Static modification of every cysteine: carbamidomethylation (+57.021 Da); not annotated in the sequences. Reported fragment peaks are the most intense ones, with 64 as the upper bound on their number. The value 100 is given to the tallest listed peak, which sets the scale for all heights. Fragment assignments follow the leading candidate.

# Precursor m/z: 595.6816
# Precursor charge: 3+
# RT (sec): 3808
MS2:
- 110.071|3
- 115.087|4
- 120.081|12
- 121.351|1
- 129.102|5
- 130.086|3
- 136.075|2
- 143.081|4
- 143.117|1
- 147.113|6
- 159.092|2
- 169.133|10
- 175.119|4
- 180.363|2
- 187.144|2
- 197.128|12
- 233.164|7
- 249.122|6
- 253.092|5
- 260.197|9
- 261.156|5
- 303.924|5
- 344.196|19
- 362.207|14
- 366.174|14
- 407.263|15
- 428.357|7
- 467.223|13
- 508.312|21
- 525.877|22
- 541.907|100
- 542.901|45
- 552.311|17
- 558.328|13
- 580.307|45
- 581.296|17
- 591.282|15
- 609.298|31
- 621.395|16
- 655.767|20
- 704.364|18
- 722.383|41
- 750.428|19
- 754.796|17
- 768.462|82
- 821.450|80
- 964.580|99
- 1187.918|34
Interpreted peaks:
147.113 y1 +K
260.197 y2 +L
407.263 y3 +F
508.312 y4 +T
621.395 y5 +L
768.462 y6 +F
964.580 y8 +PV
143.081 b2 +AA
609.298 b6
722.383 b7 +L
821.450 b8 +V
129.102 y1-H2O
130.086 y1-NH3
591.282 b6-H2O
115.087 a2
169.133 internal-VP-CO
197.128 internal-VP
249.122 internal-TF
253.092 internal-DH
344.196 internal-PVF
362.207 internal-FLT
366.174 internal-IDH
467.223 internal-TIDH
558.328 internal-PVFLT
110.071 Imm-H
120.081 Imm-F
Peptide matches:
1) AATIDHLVPVFLTFLK (confident)
Modifications: none; Monoisotopic mass: 1784.0236 Da; Mass error: -0.4 ppm; Backbone bonds with an ion: 10 of 15; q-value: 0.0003; Protein: TOG domain-containing protein (PPAR00522_LOCUS3830, A0A7S0Y9B7); Position in protein: 356-371

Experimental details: The sample was prepared from Polytomella sp. SAG 198.80. Digestion enzyme: trypsin. Recorded on Q Exactive HF.